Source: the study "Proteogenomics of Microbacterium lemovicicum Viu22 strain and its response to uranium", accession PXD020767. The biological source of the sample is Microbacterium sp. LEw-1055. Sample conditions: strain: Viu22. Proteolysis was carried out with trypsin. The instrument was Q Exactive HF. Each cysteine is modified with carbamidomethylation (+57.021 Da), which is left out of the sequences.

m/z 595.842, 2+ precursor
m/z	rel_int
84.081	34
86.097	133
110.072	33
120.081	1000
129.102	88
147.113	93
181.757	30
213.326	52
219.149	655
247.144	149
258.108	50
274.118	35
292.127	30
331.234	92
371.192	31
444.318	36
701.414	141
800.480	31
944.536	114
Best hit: VFGSVGEAILAK [high]
Modified residues: none
Formula: C55H91N13O16
Intensity explained: 96%
Bond coverage: 6 of 11
Measured neutral mass: 1189.669 Da
Assigned peaks: K-NH3 immonium (84.081); L/I immonium (86.097); F immonium (120.081); y1-H2O+ (129.102); y1+ (147.113); a2+ (219.149); b2+ (247.144); internal-GEA (258.108); internal-FGS-H2O (274.118); internal-FGS (292.127); y3+ (331.234); internal-GEAI (371.192); y4+ (444.318); y7+ (701.414); y8+ (800.480); y10+ (944.536)